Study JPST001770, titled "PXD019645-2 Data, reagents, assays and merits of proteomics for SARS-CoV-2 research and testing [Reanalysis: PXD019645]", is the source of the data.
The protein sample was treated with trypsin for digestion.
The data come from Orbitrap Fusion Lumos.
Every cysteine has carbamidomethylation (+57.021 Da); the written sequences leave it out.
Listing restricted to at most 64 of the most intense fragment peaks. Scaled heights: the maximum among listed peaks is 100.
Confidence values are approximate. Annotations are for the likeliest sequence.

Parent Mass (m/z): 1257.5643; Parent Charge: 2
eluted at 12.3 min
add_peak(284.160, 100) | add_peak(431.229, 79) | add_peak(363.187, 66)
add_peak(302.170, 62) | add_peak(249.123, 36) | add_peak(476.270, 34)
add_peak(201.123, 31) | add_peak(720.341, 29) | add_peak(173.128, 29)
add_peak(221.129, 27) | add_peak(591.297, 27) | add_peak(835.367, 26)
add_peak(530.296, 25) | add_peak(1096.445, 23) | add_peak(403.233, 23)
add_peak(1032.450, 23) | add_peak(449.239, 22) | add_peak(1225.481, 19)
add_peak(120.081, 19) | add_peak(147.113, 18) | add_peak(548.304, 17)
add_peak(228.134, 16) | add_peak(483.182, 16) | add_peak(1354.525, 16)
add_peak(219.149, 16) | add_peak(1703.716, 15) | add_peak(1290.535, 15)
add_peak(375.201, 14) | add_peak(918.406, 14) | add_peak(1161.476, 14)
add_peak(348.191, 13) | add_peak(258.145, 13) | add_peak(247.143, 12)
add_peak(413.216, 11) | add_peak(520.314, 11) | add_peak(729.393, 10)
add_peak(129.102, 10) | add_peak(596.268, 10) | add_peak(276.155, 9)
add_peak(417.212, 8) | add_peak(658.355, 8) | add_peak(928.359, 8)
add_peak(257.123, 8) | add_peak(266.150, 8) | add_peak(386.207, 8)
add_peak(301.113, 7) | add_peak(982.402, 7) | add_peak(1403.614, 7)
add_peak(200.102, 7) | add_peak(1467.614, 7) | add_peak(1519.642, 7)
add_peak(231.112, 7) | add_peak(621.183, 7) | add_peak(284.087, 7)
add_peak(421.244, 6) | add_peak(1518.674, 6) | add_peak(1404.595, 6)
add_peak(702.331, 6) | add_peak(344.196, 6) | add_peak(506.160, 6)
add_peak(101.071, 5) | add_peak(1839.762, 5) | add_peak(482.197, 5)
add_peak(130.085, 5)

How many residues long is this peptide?
It has 22 residues.

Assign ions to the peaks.
- 147.113: y1
- 276.155: y2
- 363.187: y3
- 476.270: y4
- 591.297: y5
- 720.341: y6
- 835.367: y7
- 982.402: y8
- 1096.445: y9
- 1225.481: y10
- 1354.525: y11
- 1467.614: y12
- 201.123: b2
- 302.170: b3
- 449.239: b4
- 548.304: b5
- 129.102: y1-H2O
- 130.085: y1-NH3
- 258.145: y2-H2O
- 702.331: y6-H2O
- 918.406: y8-CH4SO
- 1032.450: y9-CH4SO
- 1290.535: y11-CH4SO
- 1403.614: y12-CH4SO
- 1703.716: y15-CH4SO
- 284.160: b3-H2O
- 431.229: b4-H2O
- 530.296: b5-H2O
- 658.355: b6-H2O
- 729.393: b7-H2O
- 173.128: a2
- 421.244: a4
- 520.314: a5
- 200.102: internal QA
- 219.149: internal FV-CO
- 221.129: internal TF-CO
- 228.134: internal VQ
- 231.112: internal TF-H2O
- 247.143: internal FV
- 249.123: internal TF
- 257.123: internal QAG
- 301.113: internal GQD
- 348.191: internal TFV
- 375.201: internal FVQ
- 101.071: immonium Q
- 120.081: immonium F

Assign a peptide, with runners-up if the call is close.
SLTFVQAGQDLEENM(ox)DEDISEK, 99%

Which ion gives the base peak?
Identity of m/z 284.160: b3-H2O - the first 3 residues (SLT), charge 1+ after loss of water.

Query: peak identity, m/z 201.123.
m/z 201.123 is b2: the first 2 residues (SL), charge 1+.

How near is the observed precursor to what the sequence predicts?
Referenced to the computed m/z of 1257.5630, the error is +1.0 ppm.

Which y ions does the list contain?
y1, y2, y3, y4, y5, y6, y7, y8, y9, y10, y11 and y12.